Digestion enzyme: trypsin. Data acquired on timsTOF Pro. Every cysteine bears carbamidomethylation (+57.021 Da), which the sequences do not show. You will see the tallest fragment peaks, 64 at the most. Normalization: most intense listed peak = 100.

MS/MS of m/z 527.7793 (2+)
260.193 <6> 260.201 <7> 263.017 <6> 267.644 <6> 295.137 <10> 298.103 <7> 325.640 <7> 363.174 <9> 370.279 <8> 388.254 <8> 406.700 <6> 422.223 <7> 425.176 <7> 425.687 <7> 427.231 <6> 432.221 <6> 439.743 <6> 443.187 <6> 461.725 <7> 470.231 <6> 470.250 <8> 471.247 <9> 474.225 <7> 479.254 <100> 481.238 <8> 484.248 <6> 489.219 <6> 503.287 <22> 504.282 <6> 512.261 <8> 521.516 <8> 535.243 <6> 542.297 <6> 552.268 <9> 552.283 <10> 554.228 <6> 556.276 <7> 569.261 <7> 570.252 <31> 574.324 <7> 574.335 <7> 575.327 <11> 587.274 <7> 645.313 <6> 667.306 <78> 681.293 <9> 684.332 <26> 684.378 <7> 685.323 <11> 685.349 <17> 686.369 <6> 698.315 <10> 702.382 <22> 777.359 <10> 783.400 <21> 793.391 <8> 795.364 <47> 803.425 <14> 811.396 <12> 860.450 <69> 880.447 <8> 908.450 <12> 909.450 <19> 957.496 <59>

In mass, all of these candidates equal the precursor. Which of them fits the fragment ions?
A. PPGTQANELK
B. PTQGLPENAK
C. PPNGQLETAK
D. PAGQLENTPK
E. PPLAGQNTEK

A

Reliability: firm, 99%
What each peak is: y9^2 = 479.254, y8 = 860.450, y9 = 957.496, b8 = 795.364, y4 = 503.287, y6 = 702.382, y6-17 = 685.349, y7 = 803.425, b9 = 908.450, b6 = 552.283, b8-18 = 777.359, y9-18^2 = 470.250, b5 = 481.238, y5 = 574.324, y6-18 = 684.378, b6-17 = 535.243, y2 = 260.193, internal-QANE = 443.187